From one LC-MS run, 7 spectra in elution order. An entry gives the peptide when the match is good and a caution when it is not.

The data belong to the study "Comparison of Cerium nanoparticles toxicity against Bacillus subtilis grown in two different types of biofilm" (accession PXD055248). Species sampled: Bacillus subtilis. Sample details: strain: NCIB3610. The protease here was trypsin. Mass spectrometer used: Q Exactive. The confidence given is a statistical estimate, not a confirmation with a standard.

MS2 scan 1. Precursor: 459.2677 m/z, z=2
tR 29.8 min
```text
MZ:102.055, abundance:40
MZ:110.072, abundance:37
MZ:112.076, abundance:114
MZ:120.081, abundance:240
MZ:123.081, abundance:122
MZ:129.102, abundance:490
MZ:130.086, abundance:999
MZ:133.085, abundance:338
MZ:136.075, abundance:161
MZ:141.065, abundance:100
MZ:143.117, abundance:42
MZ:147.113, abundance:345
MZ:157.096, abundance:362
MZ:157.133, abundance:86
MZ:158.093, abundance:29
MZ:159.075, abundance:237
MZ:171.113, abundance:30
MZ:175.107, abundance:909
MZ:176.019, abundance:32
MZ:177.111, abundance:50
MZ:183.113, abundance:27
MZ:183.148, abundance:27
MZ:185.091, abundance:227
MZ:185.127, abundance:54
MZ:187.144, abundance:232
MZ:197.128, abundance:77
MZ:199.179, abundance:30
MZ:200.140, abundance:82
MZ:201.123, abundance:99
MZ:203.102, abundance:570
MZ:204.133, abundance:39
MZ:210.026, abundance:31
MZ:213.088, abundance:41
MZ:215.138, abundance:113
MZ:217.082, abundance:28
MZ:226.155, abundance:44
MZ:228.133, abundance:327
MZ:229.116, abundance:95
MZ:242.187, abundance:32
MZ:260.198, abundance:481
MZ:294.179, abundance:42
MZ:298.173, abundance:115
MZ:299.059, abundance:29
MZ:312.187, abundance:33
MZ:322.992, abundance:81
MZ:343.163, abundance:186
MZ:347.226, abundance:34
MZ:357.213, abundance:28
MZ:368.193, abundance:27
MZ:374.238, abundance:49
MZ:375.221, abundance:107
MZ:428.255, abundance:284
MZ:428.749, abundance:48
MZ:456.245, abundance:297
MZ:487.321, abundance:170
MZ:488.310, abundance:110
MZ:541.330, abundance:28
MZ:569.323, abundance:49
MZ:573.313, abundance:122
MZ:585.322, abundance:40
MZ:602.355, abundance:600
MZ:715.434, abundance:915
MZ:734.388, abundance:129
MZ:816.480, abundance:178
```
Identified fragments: 147.113 [y1]; 260.198 [y2]; 375.221 [y3]; 488.310 [y4]; 602.355 [y5]; 715.434 [y6]; 816.480 [y7]; 203.102 [b2]; 129.102 [y1-H2O]; 130.086 [y1-NH3]; 242.187 [y2-H2O]; 357.213 [y3-H2O]; 585.322 [y5-NH3]; 185.091 [b2-H2O]; 298.173 [b3-H2O]; 175.107 [a2]; 187.144 [internal-TL-CO]; 197.128 [internal-TL-H2O]; 200.140 [internal-LN-CO]; 201.123 [internal-IN[Deamidated]-CO]; 215.138 [internal-TL]; 228.133 [internal-LN]; 229.116 [internal-IN[Deamidated]]; 343.163 [internal-NIN[Deamidated]]; 456.245 [internal-LNIN[Deamidated]]
Candidates:
1. TTLNIN[Deamidated]IK (low, 60%)
2. TTLN[Deamidated]INIK (low, 40%)
The fragments leave the site open.
Taxon: Bacillus subtilis

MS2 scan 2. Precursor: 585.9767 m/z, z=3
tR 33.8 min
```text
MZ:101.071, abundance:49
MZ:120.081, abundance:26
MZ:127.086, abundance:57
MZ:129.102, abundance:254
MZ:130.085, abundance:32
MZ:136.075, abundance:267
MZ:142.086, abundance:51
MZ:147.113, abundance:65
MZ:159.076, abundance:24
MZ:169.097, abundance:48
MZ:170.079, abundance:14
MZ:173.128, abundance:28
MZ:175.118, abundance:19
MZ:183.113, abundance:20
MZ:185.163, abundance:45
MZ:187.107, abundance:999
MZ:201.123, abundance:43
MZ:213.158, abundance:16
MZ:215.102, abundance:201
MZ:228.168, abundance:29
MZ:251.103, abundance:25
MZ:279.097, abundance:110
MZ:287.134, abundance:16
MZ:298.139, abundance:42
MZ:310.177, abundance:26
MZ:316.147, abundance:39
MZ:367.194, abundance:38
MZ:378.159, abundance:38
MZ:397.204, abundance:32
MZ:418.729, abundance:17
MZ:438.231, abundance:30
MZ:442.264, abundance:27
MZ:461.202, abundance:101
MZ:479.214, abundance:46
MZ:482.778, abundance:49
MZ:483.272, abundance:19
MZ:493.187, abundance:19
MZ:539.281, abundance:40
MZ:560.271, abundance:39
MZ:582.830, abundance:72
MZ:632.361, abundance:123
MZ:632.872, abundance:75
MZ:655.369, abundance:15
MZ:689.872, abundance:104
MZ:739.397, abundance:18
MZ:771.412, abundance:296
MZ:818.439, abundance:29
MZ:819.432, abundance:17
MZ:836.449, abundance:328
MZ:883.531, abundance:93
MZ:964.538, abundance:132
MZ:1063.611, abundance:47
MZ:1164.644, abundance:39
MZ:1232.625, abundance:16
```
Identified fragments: 147.113 [y1]; 310.177 [y2]; 367.194 [y3]; 438.231 [y4]; 539.281 [y5]; 739.397 [y7]; 836.449 [y8]; 418.729 [y8^2]; 964.538 [y9]; 482.778 [y9^2]; 1063.611 [y10]; 1164.644 [y11]; 582.830 [y11^2]; 632.361 [y12^2]; 689.872 [y13^2]; 771.412 [y14^2]; 215.102 [b2]; 378.159 [b3]; 493.187 [b4]; 129.102 [y1-H2O]; 130.085 [y1-NH3]; 818.439 [y8-H2O]; 819.432 [y8-NH3]; 187.107 [a2]; 173.128 [internal-VT-CO]; 183.113 [internal-VT-H2O]; 201.123 [internal-VT]; 228.168 [internal-VK]; 251.103 [internal-YD-CO]; 279.097 [internal-YD]; 298.139 [internal-DVT-H2O]; 316.147 [internal-DVT]; 479.214 [internal-YDVT]; 136.075 [imm. Y]
Candidates:
1. DVYDVTVKPSITAGYK (high, 99%)
Molecular formula: C80H126N18O26; Explained intensity: 82%; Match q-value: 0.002; Taxon: Bacillus subtilis; Peptide ends: one end was not made by the enzyme

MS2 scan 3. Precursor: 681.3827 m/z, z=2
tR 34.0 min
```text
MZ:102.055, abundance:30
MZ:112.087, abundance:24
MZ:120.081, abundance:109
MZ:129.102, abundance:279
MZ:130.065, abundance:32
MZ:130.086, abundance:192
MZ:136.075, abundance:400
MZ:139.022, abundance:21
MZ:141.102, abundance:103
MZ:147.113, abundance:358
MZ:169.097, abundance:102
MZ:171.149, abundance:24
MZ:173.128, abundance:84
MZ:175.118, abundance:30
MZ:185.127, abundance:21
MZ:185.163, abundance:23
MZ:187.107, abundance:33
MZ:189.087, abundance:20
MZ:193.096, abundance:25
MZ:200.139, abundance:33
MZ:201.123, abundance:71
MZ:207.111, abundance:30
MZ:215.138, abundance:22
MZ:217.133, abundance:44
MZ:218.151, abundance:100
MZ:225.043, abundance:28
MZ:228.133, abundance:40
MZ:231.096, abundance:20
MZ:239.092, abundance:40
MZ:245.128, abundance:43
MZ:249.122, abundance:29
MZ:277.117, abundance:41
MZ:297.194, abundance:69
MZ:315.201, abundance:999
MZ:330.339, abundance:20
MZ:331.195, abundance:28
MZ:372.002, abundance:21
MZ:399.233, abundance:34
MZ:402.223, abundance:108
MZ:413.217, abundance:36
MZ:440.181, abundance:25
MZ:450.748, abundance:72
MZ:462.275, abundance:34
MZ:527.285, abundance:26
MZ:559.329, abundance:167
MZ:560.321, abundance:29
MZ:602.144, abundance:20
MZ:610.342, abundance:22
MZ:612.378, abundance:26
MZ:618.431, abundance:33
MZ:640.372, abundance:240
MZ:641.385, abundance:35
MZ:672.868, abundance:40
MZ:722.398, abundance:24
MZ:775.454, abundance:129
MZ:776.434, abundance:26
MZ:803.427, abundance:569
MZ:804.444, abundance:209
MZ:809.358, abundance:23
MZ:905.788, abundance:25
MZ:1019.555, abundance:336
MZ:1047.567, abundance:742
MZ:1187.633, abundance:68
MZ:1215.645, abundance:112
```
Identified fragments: 147.113 [y1]; 218.151 [y2]; 315.201 [y3]; 462.275 [y4]; 559.329 [y5]; 722.398 [y6]; 399.233 [b3]; 527.285 [b4]; 640.372 [b5]; 803.427 [b6]; 402.223 [b6^2]; 450.748 [b7^2]; 1047.567 [b8]; 1215.645 [b10]; 129.102 [y1-H2O]; 130.086 [y1-NH3]; 200.139 [y2-H2O]; 201.123 [y2-NH3]; 297.194 [y3-H2O]; 1187.633 [y10-H2O]; 612.378 [a5]; 672.868 [p-NH3^2]; 141.102 [internal-PA-CO]; 169.097 [internal-PA]; 217.133 [internal-PF-CO]; 245.128 [internal-PF]; 413.217 [internal-PFPA]; 102.055 [imm. E]; 112.087 [imm. R-NH3]; 120.081 [imm. F]; 136.075 [imm. Y]
Candidates:
1. RIEQLYPFPAK (high, 99%)
Molecular formula: C65H100N16O16; Explained intensity: 77%; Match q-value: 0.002; Taxon: Bacillus subtilis; Peptide ends: one end was not made by the enzyme

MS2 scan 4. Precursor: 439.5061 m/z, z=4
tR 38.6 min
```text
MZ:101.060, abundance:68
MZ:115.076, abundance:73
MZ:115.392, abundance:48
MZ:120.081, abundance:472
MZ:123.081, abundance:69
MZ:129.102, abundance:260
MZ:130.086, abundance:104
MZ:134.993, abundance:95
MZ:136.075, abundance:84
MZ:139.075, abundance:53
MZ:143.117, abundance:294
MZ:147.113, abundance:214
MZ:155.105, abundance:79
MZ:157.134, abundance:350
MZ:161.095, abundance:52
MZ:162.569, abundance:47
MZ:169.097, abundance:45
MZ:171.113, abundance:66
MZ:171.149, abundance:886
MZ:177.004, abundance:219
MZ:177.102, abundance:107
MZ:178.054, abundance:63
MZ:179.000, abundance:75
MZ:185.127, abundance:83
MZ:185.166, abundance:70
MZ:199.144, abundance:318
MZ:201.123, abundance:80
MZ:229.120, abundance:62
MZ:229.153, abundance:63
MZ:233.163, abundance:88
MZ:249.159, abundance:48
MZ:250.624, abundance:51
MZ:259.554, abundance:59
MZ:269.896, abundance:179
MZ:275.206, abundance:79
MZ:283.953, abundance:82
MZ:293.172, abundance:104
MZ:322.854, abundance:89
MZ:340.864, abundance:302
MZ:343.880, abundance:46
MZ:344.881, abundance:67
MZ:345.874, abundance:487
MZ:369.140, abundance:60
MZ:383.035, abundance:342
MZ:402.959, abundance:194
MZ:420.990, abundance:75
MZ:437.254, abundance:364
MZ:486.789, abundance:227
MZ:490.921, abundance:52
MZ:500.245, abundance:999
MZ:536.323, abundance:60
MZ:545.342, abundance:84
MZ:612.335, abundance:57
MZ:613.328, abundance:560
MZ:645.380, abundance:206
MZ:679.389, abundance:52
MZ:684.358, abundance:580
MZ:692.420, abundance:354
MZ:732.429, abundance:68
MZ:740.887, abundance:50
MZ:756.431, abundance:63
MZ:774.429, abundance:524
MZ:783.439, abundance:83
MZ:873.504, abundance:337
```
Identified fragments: 147.113 [y1]; 275.206 [y2]; 774.429 [y6]; 873.504 [y7]; 437.254 [y7^2]; 486.789 [y8^2]; 536.323 [y9^2]; 500.245 [b4]; 250.624 [b4^2]; 613.328 [b5]; 684.358 [b6]; 783.439 [b7]; 129.102 [y1-H2O]; 130.086 [y1-NH3]; 756.431 [y6-H2O]; 120.081 [b2-NH3^2]; 143.117 [internal-AV-CO]; 157.134 [internal-IA-CO]; 171.113 [internal-AV]; 171.149 [internal-VV-CO]; 185.127 [internal-IA]; 199.144 [internal-VV]; 201.123 [internal-DI-CO]; 229.120 [internal-DI]
Candidates:
1. VREDIAVVVQ[Deamidated]EQLKK (fairly high, 95%)
Molecular formula: C77H135N21O25; Explained intensity: 61%; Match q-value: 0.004; Taxon: Bacillus subtilis

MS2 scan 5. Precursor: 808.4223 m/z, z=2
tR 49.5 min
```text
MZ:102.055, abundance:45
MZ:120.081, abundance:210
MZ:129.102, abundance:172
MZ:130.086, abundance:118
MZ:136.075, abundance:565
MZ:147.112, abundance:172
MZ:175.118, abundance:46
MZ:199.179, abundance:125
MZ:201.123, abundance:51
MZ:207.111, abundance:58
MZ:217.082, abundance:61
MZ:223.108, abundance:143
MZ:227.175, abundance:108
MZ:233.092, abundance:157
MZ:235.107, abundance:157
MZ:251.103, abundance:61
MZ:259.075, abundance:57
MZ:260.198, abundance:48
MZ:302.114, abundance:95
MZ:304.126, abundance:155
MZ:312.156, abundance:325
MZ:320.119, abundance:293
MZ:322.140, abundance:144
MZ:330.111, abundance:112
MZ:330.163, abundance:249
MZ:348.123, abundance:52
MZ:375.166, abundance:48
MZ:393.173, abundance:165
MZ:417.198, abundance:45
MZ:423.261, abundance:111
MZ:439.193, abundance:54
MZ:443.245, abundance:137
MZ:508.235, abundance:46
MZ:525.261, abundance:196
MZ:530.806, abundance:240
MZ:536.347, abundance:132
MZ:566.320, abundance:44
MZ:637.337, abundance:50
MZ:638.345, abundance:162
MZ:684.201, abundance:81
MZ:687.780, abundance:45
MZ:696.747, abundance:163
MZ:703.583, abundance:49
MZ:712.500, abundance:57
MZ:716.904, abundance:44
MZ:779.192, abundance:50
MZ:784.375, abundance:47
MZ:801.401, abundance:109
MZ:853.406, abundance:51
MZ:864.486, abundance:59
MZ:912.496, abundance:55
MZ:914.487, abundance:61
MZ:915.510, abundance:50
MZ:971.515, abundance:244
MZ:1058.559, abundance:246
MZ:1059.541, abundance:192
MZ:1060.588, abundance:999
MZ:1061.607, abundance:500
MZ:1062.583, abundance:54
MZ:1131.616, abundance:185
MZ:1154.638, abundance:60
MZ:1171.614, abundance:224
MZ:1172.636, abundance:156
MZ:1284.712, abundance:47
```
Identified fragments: 147.112 [y1]; 260.198 [y2]; 423.261 [y3]; 536.347 [y4]; 864.486 [y7]; 530.806 [y9^2]; 566.320 [y10^2]; 251.103 [b2]; 129.102 [y1-H2O]; 130.086 [y1-NH3]; 233.092 [b2-H2O]; 320.119 [b3-H2O]; 223.108 [a2]; 312.156 [internal-PVN[Deamidated]]; 322.140 [internal-SSF]; 120.081 [imm. F]; 136.075 [imm. Y]
Candidates:
1. YSSFAPVN[Deamidated]NVIYIK (low, 50%)
2. YSSFAPVNN[Deamidated]VIYIK (low, 45%)
The fragments leave the site open.
Taxon: Bacillus subtilis

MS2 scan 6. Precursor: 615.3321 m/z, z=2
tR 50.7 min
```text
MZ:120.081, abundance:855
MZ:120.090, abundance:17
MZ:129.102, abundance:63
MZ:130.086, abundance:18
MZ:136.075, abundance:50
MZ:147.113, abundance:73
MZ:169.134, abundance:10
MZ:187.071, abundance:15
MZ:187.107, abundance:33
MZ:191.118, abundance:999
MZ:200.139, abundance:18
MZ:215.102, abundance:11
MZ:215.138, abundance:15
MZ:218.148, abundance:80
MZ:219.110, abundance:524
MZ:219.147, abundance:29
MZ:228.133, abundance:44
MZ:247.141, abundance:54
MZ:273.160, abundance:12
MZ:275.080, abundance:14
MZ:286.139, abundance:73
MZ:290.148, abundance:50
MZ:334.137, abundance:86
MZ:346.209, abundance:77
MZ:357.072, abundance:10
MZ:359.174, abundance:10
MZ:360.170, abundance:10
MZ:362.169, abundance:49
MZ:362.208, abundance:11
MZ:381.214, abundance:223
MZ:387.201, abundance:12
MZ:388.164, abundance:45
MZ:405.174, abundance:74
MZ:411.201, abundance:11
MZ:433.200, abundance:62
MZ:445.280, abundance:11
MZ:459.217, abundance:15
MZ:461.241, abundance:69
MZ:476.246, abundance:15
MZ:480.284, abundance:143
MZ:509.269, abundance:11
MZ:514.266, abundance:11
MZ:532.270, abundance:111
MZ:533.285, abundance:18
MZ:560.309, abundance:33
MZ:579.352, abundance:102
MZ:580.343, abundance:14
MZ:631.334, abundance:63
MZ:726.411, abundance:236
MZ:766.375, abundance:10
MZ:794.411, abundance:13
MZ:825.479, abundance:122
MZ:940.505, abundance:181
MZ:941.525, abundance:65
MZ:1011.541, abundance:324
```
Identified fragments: 147.113 [y1]; 218.148 [y2]; 381.214 [y3]; 480.284 [y4]; 579.352 [y5]; 726.411 [y6]; 825.479 [y7]; 940.505 [y8]; 1011.541 [y9]; 219.110 [b2]; 290.148 [b3]; 405.174 [b4]; 129.102 [y1-H2O]; 130.086 [y1-NH3]; 200.139 [y2-H2O]; 191.118 [a2]; 187.071 [internal-AD]; 187.107 [internal-DV-CO]; 215.102 [internal-DV]; 219.147 [internal-VF-CO]; 247.141 [internal-VF]; 286.139 [internal-ADV]; 334.137 [internal-FAD]; 346.209 [internal-VFV]; 362.169 [internal-DVF]; 445.280 [internal-VFVV]; 509.269 [internal-FVVY]; 120.081 [imm. F]; 136.075 [imm. Y]
Candidates:
1. AFADVFVVYAK (high, 99%)
Molecular formula: C61H88N12O15; Explained intensity: 86%; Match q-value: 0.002; Taxon: Bacillus subtilis; Peptide ends: one end was not made by the enzyme

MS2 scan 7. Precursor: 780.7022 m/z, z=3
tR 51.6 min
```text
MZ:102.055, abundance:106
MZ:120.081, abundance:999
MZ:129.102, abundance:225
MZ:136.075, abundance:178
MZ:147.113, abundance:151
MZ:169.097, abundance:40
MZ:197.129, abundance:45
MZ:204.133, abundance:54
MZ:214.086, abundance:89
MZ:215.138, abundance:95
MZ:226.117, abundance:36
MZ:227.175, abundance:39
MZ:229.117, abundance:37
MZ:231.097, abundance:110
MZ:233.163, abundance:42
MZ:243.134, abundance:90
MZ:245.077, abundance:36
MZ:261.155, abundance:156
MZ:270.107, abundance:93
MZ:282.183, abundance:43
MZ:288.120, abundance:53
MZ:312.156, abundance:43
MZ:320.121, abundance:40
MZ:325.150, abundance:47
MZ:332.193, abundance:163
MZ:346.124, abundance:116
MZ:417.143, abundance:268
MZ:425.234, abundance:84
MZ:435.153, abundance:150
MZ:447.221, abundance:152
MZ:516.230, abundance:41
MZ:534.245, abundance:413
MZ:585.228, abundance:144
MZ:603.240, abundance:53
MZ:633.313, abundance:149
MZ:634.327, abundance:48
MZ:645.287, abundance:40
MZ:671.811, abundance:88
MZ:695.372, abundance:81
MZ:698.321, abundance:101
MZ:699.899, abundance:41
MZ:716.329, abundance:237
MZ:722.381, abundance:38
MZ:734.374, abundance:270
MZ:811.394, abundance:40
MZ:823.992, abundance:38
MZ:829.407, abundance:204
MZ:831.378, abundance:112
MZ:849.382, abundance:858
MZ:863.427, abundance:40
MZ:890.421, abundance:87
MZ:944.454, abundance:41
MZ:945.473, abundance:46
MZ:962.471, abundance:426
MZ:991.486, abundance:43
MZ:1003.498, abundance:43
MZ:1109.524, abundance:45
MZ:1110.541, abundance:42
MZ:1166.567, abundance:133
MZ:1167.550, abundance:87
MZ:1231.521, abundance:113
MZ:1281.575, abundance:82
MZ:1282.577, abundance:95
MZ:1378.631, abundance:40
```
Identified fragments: 147.113 [y1]; 261.155 [y2]; 332.193 [y3]; 447.221 [y4]; 534.245 [y5]; 633.313 [y6]; 734.374 [y7]; 849.382 [y8]; 962.471 [y9]; 1166.567 [y11]; 1281.575 [y12]; 288.120 [b3]; 435.153 [b4]; 603.240 [b6]; 716.329 [b7]; 829.407 [b8]; 1378.631 [b13]; 129.102 [y1-H2O]; 831.378 [y8-H2O]; 944.454 [y9-H2O]; 270.107 [b3-H2O]; 417.143 [b4-H2O]; 585.228 [b6-H2O]; 698.321 [b7-H2O]; 811.394 [b8-H2O]; 1167.550 [b12-CH4SO]; 102.055 [a1]; 169.097 [internal-PA]; 197.129 [internal-LT-H2O]; 215.138 [internal-LT]; 227.175 [internal-LL]; 229.117 [internal-ID]; 231.097 [internal-TE]; 245.077 [internal-EN[Deamidated]]; 282.183 [internal-PAL]; 320.121 [internal-N[Deamidated]GF]; 346.124 [internal-TEN[Deamidated]]; 120.081 [imm. F]; 1282.577 [y12 M+1]
Candidates:
1. ESAM[Oxidation]PALLTEN[Deamidated]GFIDTVSDANK (fairly high, 90%)
Molecular formula: C99H158N24O39S; Explained intensity: 81%; Taxon: Bacillus subtilis